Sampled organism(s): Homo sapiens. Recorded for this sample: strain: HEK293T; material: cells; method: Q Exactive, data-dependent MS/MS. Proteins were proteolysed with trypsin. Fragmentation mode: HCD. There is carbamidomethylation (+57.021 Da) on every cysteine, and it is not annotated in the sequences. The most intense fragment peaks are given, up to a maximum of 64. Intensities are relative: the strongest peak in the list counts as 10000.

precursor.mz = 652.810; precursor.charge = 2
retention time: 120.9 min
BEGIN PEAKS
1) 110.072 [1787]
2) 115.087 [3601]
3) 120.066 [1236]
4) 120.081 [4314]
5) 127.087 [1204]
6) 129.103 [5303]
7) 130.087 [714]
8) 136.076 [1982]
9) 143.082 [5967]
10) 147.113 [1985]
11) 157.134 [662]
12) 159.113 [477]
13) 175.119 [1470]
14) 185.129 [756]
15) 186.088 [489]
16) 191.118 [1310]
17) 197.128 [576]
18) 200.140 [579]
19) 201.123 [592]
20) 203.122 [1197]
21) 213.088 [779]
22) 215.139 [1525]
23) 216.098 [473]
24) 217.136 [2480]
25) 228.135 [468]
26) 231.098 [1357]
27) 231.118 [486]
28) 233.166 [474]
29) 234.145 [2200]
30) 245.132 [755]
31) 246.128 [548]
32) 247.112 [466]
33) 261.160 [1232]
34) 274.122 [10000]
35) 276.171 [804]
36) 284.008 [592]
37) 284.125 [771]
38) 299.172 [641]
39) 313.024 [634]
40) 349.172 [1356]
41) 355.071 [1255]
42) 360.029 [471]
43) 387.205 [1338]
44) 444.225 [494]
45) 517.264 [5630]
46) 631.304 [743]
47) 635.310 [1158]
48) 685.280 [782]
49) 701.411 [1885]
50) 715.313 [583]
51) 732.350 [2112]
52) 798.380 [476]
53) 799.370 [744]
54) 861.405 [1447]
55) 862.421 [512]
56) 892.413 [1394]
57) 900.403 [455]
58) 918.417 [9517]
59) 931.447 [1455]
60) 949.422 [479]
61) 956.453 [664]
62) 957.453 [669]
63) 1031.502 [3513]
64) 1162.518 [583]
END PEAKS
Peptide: [+43.0058]-VMLGETNPADSK
Probability: 0.99
Chemical formula: C53H89N15O21S; Cleavages seen: 10 of 11; Precursor neutral mass: 1303.605 Da
Annotation: 147.11 = y1; 234.15 = y2; 349.17 = y3; 517.26 = y5; 631.30 = y6; 732.35 = y7; 861.41 = y8; 918.42 = y9; 1031.50 = y10; 143.08 = b1; 274.12 = b2; 387.21 = b3; 444.23 = b4; 956.45 = b9; 129.10 = y1-H2O; 130.09 = y1-NH3; 900.40 = y9-H2O; 115.09 = a1; 246.13 = a2; 213.09 = internal ET-H2O; 216.10 = internal TN; 217.14 = internal ML-CO; 231.10 = internal ET; 245.13 = internal ML; 284.13 = internal PAD; 957.45 = b9 isotope